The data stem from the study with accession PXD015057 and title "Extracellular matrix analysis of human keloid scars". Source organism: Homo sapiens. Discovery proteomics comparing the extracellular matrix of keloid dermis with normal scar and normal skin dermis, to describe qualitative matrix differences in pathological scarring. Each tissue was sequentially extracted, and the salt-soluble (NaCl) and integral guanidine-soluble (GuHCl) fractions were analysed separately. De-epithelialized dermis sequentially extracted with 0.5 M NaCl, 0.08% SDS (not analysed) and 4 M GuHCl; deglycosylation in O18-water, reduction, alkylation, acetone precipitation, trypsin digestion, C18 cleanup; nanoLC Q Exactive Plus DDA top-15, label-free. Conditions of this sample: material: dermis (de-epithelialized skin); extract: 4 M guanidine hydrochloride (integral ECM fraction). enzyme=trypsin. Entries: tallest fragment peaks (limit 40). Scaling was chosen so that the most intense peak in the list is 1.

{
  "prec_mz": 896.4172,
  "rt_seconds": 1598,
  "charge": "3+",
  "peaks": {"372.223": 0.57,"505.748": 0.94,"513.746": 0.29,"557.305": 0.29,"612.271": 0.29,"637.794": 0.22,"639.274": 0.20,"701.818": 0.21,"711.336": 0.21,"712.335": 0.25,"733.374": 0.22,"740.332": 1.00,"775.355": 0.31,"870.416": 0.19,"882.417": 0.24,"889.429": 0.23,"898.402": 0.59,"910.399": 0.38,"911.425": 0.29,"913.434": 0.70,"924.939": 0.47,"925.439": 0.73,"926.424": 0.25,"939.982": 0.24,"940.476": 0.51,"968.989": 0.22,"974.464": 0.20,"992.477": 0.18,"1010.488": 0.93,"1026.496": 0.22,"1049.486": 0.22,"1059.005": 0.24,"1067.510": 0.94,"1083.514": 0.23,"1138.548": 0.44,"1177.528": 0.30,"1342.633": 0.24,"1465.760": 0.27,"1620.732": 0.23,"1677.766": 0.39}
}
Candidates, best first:
1. GAPGDRGEP(+15.99)GPP(+15.99)GPAGFAGPP(+15.99)GADGQPGAK [0.35]
Fragment ions:
372.22 y4
557.31 y6 +GQ
913.43 y10
1010.49 y11 +P
505.75 y11++
1067.51 y12 +G
1138.55 y13 +A
1342.63 y15 +GF
889.43 y20++
974.46 y22++ +P(+15.99)G
740.33 b8
910.40 b10 +P(+15.99)G
1177.53 b13 +PP(+15.99)G
637.79 b14++ +P
701.82 b16++ +AG
775.36 b17++ +F
1620.73 b18 +A
1677.77 b19 +G
992.48 y11-H2O
712.34 a8
612.27 int(PGDRGE)